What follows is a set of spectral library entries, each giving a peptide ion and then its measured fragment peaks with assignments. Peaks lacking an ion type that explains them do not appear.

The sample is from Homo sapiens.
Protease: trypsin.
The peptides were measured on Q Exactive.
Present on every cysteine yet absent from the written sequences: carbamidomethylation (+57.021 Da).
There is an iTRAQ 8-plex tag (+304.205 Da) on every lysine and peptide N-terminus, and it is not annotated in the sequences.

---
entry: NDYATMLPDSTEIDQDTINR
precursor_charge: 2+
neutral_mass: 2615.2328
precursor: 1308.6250
mz_array: [534.279, 503.294, 746.378, 419.253, 175.119, 697.341, 305.210, 1503.676, 869.427, 1000.474, 768.377, 851.414, 136.076, 1291.610, 272.136, 669.346, 1113.554, 982.455]
intensity_array: [100, 58, 45, 43, 32, 31, 27, 27, 26, 23, 22, 19, 18, 18, 15, 15, 15, 13]
ann: ["b2", "y4", "y6", "b1", "y1", "b3", "whole tag", "y13", "b5", "b6", "b4", "b5-H2O", "Imm-Y", "y11", "y2-NH3", "a3", "b7", "b6-H2O"]
Reliability: 0.99